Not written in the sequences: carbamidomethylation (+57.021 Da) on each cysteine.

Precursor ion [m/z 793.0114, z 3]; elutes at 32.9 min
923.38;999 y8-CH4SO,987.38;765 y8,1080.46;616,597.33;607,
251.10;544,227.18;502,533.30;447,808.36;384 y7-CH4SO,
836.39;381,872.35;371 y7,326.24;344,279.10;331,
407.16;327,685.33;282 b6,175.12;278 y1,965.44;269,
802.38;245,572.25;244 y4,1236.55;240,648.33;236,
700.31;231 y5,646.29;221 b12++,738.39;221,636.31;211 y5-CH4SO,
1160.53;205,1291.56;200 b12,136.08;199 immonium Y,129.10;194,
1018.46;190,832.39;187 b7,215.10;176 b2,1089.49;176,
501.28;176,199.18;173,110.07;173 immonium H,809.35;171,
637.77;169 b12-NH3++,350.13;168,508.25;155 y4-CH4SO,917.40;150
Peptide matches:
1. VDGLHYFSSNNGVDGDQSYM[Oxidation]R (90%)
Modifications: oxidation on M20; Chemical formula: C100H145N29O37S; Intensity explained: 43%; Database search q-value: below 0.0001

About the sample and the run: Proteins were proteolysed with trypsin. Mass spectrometer Q Exactive, fragmentation HCD.